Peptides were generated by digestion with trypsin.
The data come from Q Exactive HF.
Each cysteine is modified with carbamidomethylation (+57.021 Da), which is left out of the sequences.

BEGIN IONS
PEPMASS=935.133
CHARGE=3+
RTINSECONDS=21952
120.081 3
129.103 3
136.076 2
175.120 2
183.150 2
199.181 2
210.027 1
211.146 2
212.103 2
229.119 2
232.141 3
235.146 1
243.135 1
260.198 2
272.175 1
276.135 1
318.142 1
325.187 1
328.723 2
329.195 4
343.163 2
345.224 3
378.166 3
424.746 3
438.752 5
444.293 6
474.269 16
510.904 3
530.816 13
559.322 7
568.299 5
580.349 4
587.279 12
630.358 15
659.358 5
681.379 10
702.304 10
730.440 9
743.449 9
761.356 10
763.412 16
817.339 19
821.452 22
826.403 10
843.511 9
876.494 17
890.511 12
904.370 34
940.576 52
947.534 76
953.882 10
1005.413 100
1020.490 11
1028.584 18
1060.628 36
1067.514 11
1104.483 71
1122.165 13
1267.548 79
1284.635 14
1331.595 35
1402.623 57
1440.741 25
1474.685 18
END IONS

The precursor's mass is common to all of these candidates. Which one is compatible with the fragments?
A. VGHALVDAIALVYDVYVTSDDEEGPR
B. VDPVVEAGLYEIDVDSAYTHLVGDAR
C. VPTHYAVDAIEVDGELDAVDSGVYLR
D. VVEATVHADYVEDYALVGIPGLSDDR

A, namely VGHALVDAIALVYDVYVTSDDEEGPR. Totals of matched b and y ions: 18 for A, 2 for B, 1 for C and 1 for D.

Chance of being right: 99%
Fragment matches: 175.120 (y(1)), 272.175 (y(2)), 329.195 (y(3)), 587.279 (y(5)), 702.304 (y(6)), 817.339 (y(7)), 904.370 (y(8)), 1005.413 (y(9)), 1104.483 (y(10)), 1267.548 (y(11)), 763.412 (b(8)), 876.494 (b(9)), 438.752 (b(9)++), 947.534 (b(10)), 474.269 (b(10)++), 1060.628 (b(11)), 530.816 (b(11)++), 580.349 (b(12)++), 129.103 (a(2)), 378.166 (internal VYD), 136.076 (imm Y)